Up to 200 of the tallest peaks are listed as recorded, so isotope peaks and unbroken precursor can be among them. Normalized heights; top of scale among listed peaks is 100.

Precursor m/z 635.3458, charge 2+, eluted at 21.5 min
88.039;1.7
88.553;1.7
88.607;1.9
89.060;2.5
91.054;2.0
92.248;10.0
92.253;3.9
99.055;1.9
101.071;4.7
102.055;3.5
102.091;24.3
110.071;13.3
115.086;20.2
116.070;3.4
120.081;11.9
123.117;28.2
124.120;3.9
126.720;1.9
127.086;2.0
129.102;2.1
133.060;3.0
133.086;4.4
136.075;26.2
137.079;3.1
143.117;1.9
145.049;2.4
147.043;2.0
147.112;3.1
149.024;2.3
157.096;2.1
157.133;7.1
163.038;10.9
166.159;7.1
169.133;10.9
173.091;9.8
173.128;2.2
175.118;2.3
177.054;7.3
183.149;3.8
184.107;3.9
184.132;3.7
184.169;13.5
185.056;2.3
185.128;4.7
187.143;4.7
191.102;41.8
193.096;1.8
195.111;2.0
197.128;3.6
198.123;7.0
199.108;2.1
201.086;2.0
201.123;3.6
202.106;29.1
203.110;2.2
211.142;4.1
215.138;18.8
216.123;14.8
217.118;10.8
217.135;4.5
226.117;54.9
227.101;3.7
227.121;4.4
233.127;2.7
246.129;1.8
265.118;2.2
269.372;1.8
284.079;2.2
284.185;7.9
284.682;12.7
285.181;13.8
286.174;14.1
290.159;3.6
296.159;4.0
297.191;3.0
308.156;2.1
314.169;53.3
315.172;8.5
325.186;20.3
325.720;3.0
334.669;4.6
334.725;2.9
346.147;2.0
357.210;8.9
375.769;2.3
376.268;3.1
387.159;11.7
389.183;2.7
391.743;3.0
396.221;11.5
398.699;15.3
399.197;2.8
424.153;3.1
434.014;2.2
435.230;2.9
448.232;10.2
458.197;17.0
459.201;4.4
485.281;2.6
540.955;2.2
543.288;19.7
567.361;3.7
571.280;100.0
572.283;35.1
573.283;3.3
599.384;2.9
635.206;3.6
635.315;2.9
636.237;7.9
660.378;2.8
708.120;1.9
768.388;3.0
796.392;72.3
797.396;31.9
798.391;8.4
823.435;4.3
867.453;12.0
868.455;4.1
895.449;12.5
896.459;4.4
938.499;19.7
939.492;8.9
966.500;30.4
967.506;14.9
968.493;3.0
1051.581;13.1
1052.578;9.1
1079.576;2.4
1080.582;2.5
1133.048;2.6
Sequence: RDDAIPQVALTA 99%
Modifications: none | Chemical formula: C54H92N16O19 | Calculated monoisotopic mass: 1268.6725 Da | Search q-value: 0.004 | Termini: one end was not made by the enzyme | Order taken from the database: R1-D3, T11-A12
Annotation: 88.04 is immonium D, 101.07 is immonium Q, 173.09 is y2-H2O, 191.10 is y2, 286.17 is y3-H2O, 325.19 is int. PQV, 334.67 is b6++, 357.21 is y4-H2O, 387.16 is b3, 396.22 is int. PQVA, 398.70 is b7++, 399.20 is b7++ 13C, 448.23 is b8++, 458.20 is b4, 459.20 is b4 13C, 543.29 is a5, 571.28 is b5, 572.28 is b5 13C, 573.28 is b5 13C2, 796.39 is b7, 797.40 is b7 13C, 895.45 is b8, 896.46 is b8 13C, 938.50 is a9, 966.50 is b9, 967.51 is b9 13C, 1051.58 is a10, 1052.58 is a10 13C, 1079.58 is b10, 1080.58 is b10 13C

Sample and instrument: Proteins were digested with trypsin. Spectra were acquired by HCD fragmentation.